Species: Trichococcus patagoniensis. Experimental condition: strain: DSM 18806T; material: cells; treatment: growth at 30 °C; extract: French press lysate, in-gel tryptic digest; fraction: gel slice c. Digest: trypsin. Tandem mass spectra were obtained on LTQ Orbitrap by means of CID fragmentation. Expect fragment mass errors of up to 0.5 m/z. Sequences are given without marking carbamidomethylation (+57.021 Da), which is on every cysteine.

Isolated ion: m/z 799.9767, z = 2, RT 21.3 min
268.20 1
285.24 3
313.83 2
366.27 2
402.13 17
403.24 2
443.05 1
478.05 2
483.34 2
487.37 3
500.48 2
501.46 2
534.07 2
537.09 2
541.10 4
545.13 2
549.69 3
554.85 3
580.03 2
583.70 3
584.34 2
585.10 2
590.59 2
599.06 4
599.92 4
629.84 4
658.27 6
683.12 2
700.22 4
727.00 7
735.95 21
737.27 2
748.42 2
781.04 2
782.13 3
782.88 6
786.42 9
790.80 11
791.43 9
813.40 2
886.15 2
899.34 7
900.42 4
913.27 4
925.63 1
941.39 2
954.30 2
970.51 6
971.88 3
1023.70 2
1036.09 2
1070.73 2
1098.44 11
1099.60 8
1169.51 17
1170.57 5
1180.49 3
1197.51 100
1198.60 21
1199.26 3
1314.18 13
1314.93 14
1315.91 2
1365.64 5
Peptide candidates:
1. KRPYIQIAQVPASK, probability 99%
Modifications: none
Calculated mass: 1597.9304 Da
Precursor error: +5.3 ppm
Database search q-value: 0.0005
Organism: Trichococcus patagoniensis
Neutral mass: 1597.939 Da
Order not shown by the fragments: P3-I5, P11-A12, S13-K14
Annotated peaks: y4+ = 402.13, y7+ = 700.22, y12+ = 1314.93, y13++ = 735.95, b2+ = 285.24, b5+ = 658.27, b6+ = 786.42, b7+ = 899.34, b8+ = 970.51, b9+ = 1098.44, b10+ = 1197.51, b12+ = 1365.64, b10-NH3+ = 1180.49, a10+ = 1169.51, p-H2O++ = 790.80, y4+ isotope = 403.24, b7+ isotope = 900.42, b9+ isotope = 1099.60, b10+ isotope = 1198.60, y12+ isotope = 1315.91